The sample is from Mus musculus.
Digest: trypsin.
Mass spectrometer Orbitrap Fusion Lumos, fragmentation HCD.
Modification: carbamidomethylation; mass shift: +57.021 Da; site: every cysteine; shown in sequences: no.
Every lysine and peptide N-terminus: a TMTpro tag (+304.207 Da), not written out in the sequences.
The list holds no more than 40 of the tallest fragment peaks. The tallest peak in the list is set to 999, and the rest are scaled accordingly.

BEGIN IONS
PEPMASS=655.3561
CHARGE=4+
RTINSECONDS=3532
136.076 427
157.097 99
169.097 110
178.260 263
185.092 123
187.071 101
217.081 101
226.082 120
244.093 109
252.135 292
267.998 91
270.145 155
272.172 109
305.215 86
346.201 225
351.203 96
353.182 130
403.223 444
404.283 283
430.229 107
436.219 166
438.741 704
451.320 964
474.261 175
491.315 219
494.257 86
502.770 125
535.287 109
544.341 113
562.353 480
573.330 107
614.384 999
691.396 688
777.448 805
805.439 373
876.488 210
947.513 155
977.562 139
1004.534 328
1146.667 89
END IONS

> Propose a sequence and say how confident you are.
VSAENAAGVGEPSPATVYYK
Posterior probability: 99%
Other contenders: none found

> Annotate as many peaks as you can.
451.32	y1
614.38	y2
777.45	y3
977.56	y5
573.33	y7(2+)
404.28	b1
491.32	b2
562.35	b3
691.40	b4
805.44	b5
947.51	b7
1004.53	b8
544.34	b3-18
157.10	GV internal
169.10	PA internal
185.09	PS internal
187.07	GE internal
226.08	EN-18 internal
244.09	EN internal
252.14	PAT-18 internal
270.15	PAT internal
353.18	PSPA internal
136.08	Y immonium
305.22	intact tag

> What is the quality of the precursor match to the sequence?
Calculated m/z: 655.3544; error: +2.6 ppm.

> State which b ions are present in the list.
b1, b2, b3, b4, b5, b7 and b8.